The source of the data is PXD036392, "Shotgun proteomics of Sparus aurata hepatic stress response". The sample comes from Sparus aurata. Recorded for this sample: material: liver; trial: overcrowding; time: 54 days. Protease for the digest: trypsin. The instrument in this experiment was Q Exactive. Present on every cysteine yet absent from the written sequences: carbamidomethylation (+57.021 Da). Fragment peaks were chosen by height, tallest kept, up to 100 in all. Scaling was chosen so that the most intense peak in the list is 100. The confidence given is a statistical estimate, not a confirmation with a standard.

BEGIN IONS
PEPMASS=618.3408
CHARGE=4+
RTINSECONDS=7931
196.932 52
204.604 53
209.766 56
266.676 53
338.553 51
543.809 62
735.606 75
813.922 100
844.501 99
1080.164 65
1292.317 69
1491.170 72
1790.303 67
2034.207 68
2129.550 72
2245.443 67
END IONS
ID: RFVGLGTLPMQAPDLAVLEMRR
Reliability: tentative
Neutral mass: 2469.334 Da
Peak annotations: 813.92 is y14^2, 844.50 is b8